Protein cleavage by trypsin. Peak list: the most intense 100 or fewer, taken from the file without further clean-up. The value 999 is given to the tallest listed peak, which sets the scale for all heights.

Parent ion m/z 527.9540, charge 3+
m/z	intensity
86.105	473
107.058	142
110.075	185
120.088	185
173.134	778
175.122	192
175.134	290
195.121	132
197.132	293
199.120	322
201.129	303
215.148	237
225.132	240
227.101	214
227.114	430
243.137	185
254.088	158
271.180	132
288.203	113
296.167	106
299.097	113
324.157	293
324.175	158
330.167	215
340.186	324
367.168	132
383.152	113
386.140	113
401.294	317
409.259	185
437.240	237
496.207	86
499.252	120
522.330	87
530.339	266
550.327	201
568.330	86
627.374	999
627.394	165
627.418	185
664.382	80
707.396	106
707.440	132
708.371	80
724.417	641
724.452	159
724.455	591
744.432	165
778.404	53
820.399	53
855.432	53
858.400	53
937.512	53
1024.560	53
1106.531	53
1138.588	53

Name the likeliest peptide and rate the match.
SIEIDSNVPPEILR
Conf.: 0.99

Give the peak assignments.
* 627.374 = y(5)
* 173.134 = a(2)
* 340.186 = int PEI
* 401.294 = y(3)
* 201.129 = b(2)
* 324.157 = int PPE
* 530.339 = y(4)
* 437.240 = int PPEI
* 330.167 = b(3)
* 550.327 = int PPEIL
* 175.122 = y(1)
* 724.452 = y(6)
* 271.180 = y(2)-NH3
* 288.203 = y(2)
* 707.396 = y(6)-NH3
* 858.400 = b(8)
* 937.512 = y(8)
* 1024.560 = y(9)